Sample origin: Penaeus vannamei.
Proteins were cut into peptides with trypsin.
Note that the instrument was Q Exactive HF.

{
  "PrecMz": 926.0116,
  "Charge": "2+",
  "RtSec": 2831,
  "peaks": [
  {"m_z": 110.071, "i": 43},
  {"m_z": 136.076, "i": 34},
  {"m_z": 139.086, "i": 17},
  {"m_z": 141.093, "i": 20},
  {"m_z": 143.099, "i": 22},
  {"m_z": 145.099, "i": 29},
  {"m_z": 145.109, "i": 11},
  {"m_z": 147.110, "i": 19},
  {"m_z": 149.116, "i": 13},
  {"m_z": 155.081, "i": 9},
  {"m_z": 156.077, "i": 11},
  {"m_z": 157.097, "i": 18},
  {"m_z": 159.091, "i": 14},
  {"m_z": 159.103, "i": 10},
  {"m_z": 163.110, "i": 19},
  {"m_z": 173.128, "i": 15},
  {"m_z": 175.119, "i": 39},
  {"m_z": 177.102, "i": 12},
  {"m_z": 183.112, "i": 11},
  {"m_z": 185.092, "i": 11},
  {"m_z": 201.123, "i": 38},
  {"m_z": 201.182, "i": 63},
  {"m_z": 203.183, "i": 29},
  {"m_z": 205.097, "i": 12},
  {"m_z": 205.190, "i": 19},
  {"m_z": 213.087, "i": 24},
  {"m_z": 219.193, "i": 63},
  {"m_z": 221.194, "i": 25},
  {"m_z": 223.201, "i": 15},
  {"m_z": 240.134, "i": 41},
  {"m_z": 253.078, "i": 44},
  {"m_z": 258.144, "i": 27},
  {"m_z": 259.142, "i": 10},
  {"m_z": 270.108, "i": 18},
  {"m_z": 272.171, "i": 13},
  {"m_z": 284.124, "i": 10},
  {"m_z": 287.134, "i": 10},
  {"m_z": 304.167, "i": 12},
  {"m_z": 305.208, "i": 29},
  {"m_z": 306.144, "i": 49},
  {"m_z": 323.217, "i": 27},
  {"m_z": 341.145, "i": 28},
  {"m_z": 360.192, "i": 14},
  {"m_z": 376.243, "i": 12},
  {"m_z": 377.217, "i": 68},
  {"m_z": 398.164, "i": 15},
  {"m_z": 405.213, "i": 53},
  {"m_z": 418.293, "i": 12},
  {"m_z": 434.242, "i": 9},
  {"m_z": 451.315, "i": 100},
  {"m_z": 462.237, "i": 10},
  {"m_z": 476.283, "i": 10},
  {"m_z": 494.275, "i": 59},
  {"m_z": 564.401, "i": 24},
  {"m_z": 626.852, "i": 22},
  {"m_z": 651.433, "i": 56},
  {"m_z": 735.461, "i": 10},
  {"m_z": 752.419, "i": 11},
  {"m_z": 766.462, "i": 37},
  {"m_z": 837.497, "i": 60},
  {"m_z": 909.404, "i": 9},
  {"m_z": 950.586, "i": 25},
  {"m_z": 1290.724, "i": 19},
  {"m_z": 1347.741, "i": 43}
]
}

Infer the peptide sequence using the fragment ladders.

The precursor is at m/z 926.0116, its charge is 2+, and its neutral mass is 1850.009 Da.

Here is the y series, read from the C-terminus and starting from water plus a proton (19.018):
y1 451.315: +432.297 = K(+304.21)
y2 564.401: +113.086 = L/I
y3 651.433: +87.032 = S
y4 766.462: +115.029 = D
y5 837.497: +71.035 = A
y6 950.586: +113.089 = L/I
y? 1290.724: +340.138 = a gap that this step does not resolve
y? 1347.741: +57.017 = G
From: last y ion; to: whole peptide (MH+); difference: 503.27 = a gap that this step does not resolve

b ladder as read from the N-terminus, with a proton (1.007) as the base:
b2 201.123: +200.116 = perhaps L/I + S, or T + V (order unknown)
b3 258.144: +57.021 = G
b4 405.213: +147.069 = F

The complement of y 1347.741 lies 99.07 from b 405.213: V

Partial sequence: [200.116]GFVG[340.138]LADSLK(itraq8). Leu and Ile weigh the same, so both are written L.

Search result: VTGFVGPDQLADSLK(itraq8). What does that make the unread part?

Gap 200.116 -> VT (200.116)
Gap 340.138 -> PDQ (340.138)
The whole peptide comes to 1850.009 Da, against 1850.009 measured.

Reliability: confident
Assignments: y1+ (451.315); y2+ (564.401); y3+ (651.433); y4+ (766.462); y5+ (837.497); y6+ (950.586); y9+ (1290.724); y10+ (1347.741); b2+ (201.123); b3+ (258.144); b4+ (405.213); b2-H2O+ (183.112); b3-H2O+ (240.134); a2+ (173.128); a4+ (377.217); internal GPD (270.108); internal GFV (304.167); internal TGF (306.144); internal PDQ (341.145); internal GPDQ (398.164)